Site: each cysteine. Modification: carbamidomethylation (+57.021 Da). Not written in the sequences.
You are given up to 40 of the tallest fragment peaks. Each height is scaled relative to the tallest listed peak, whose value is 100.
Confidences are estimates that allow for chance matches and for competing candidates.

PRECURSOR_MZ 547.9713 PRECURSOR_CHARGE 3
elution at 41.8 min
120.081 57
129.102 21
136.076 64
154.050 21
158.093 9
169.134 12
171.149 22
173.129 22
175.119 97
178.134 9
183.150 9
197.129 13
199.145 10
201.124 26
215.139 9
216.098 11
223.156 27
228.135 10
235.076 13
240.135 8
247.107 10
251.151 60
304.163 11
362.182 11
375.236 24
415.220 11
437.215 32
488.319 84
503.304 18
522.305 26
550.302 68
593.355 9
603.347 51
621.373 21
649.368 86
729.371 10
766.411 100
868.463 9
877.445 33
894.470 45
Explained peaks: y1 +R = 175.119; y3 +TV = 375.236; y4 +L = 488.319; y5 +D = 603.347; y6 +Y = 766.411; y7 +Q = 894.470; b2 +HL = 251.151; b4 +EG = 437.215; b5 +L = 550.302; b6 +V = 649.368; y1-NH3 = 158.093; y7-NH3 = 877.445; b3-H2O = 362.182; a2 = 223.156; a5 = 522.305; a6 = 621.373; int. VV-CO = 171.149; int. TV-CO = 173.129; int. LT-H2O = 197.129; int. VV = 199.145; int. TV = 201.124; int. LT = 215.139; int. VQ = 228.135; imm(Y) = 136.076
Top hit: HLEGLVVQYDLTVR
Confidence: high
Other contenders: none
Calculated mass: 1640.8886 Da; Precursor mass error: +2.1 ppm; Bonds covered: 10 of 13; Taxon: Homo sapiens

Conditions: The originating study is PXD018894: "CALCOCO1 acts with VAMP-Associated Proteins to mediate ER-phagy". In terms of species, the sample is from Homo sapiens. Recorded for this sample: strain: Flp-In T-REx HEK293; material: cell lysate; genotype: stable expression of EGFP-CALCOCO1; treatment: bait: EGFP-CALCOCO1; extract: GFP immunoprecipitate. The digestion used trypsin. Spectra from Q Exactive, fragmentation method HCD.